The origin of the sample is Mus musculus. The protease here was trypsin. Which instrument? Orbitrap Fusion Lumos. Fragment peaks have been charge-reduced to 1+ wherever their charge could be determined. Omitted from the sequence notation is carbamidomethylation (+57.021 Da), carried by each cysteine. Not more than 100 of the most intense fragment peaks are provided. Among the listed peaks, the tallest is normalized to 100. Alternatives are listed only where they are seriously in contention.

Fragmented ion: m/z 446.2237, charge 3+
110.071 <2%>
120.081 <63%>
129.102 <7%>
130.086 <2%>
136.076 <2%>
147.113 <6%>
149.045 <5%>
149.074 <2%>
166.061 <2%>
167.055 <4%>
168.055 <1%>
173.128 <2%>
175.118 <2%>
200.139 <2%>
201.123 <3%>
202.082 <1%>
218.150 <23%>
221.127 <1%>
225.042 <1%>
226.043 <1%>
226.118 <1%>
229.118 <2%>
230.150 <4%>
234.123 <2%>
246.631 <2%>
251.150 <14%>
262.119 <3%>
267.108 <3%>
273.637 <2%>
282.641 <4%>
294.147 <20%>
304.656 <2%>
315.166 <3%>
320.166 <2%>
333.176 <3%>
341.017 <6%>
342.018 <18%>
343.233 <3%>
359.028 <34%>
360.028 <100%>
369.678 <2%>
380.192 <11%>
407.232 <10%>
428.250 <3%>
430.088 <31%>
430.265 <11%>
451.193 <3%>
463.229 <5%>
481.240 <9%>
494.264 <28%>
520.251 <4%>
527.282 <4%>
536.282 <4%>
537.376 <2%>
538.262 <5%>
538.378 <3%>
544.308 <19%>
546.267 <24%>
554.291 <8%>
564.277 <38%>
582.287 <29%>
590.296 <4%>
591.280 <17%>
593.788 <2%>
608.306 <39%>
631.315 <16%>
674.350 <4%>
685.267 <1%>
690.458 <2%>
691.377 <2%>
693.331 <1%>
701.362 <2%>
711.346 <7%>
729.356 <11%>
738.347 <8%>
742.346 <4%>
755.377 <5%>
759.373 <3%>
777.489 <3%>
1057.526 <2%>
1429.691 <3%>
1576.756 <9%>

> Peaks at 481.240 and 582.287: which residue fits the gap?
The gap amounts to 101.047; the matching residue is threonine (T) at residue mass 101.048.

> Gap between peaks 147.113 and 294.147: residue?
Gap of 147.034 observed, consistent with residue mass 147.035 for methionine (M) with oxidation.

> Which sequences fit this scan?
IHETTFNSIM[Oxidation]K 99%

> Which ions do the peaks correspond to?
110.071 -> imm(H); 120.081 -> imm(F); 129.102 -> y1-H2O; 130.086 -> y1-NH3; 147.113 -> y1; 173.128 -> internal SI-CO; 201.123 -> internal SI; 202.082 -> internal NS; 230.150 -> y2-CH4SO; 234.123 -> internal FN-CO; 251.150 -> b2; 262.119 -> internal FN; 267.108 -> internal HE; 282.641 -> b5-H2O++; 294.147 -> y2; 304.656 -> y5++; 315.166 -> internal NSI; 343.233 -> y3-CH4SO; 369.678 -> y6-NH3++; 380.192 -> b3; 407.232 -> y3; 430.265 -> y4-CH4SO; 463.229 -> b4-H2O; 481.240 -> b4; 494.264 -> y4; 544.308 -> y5-CH4SO; 554.291 -> a5; 564.277 -> b5-H2O; 582.287 -> b5; 590.296 -> y5-H2O; 591.280 -> y5-NH3; 608.306 -> y5; 691.377 -> y6-CH4SO; 701.362 -> a6; 711.346 -> b6-H2O; 729.356 -> b6; 738.347 -> y6-NH3; 755.377 -> y6

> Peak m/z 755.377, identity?
m/z 755.377, ion y6, the last 6 residues (FNSIMK), charge 1+.

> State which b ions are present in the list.
b2, b3, b4, b5 and b6.

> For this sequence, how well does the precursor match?
Theory gives m/z 446.2237; the error is then 0.0 ppm.

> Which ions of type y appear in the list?
y1, y2, y3, y4, y5 and y6.